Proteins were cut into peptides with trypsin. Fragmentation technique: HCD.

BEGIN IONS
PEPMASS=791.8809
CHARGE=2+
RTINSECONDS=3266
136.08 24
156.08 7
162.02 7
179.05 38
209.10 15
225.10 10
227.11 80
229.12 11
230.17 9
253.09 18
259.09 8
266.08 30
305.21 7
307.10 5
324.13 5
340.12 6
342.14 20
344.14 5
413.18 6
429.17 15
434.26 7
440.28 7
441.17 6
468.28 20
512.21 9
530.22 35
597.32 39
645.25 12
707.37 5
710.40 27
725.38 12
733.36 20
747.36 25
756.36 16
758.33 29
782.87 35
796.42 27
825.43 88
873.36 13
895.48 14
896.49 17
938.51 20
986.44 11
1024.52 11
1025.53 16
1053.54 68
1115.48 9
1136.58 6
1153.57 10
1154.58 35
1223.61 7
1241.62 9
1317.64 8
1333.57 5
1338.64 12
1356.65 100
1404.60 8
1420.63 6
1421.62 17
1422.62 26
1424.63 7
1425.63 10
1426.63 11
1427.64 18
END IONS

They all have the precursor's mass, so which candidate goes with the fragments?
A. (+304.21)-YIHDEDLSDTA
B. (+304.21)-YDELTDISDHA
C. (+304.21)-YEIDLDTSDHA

It is C, (+304.21)-YEIDLDTSDHA.

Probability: 99%
Explained peaks:
227.11	y2 +HA
342.14	y3 +D
429.17	y4 +S
530.22	y5 +T
645.25	y6 +D
758.33	y7 +L
873.36	y8 +D
986.44	y9 +I
1115.48	y10 +E
468.28	b1 +(+304.21)-Y
597.32	b2 +E
710.40	b3 +I
825.43	b4 +D
938.51	b5 +L
1053.54	b6 +D
1241.62	b8 +TS
1356.65	b9 +D
747.36	b10++ +H
209.10	y2-H2O
324.13	y3-H2O
512.21	y5-H2O
1136.58	b7-H2O
1223.61	b8-H2O
1338.64	b9-H2O
440.28	a1
782.87	parent-H2O++
225.10	internal DH-CO
229.12	internal ID
253.09	internal DH
340.12	internal SDH
344.14	internal DLD
441.17	internal TSDH
136.08	imm(Y)
305.21	intact tag